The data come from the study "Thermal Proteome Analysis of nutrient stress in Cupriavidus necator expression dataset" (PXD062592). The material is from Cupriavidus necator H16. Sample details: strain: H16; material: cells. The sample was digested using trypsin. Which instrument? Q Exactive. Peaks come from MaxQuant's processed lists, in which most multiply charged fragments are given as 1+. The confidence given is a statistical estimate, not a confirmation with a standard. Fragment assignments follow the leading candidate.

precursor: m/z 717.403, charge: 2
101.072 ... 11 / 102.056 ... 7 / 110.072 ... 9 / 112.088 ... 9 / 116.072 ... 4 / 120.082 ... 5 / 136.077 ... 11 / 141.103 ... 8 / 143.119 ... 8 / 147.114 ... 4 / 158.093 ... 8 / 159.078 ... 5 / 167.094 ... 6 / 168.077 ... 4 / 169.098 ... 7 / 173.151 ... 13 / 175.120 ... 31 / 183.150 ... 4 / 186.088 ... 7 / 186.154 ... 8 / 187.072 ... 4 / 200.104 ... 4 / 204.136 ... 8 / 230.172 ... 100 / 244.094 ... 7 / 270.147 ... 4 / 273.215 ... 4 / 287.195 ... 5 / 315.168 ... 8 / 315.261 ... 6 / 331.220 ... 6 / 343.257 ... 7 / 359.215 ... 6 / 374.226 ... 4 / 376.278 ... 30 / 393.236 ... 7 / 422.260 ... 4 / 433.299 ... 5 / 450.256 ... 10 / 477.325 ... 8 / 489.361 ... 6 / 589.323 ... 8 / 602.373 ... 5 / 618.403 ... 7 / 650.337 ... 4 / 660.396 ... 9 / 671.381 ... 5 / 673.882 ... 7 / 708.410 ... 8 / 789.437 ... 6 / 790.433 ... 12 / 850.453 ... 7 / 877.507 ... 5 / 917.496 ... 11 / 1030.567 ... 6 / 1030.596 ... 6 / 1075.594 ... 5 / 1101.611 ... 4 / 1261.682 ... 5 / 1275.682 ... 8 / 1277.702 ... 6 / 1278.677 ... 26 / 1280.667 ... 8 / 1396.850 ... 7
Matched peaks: 175.120 (y_1), 671.381 (y_6), 1075.594 (y_10), 359.215 (b_1), 650.337 (b_4), 850.453 (b_6), 158.093 (y_1-NH3), 331.220 (a_1), 101.072 (immonium Q), 102.056 (immonium E), 112.088 (immonium R-NH3), 136.077 (immonium Y), 230.172 (tag ion)
Likeliest peptide: [TMT6plex]-EGAYLSPLAQR, secure
Formula: C61[13C]4H105N16[15N]O19 | Monoisotopic mass: 1432.7877 Da | Share of listed intensity explained: 36% | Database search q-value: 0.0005 | Source protein: LysR family transcriptional regulator (H16_B0911, Q0K2S1) | Organism: Cupriavidus necator | Observed mass: 1432.791 Da | Residues the ladder does not order: G2-Y4, P7-Q10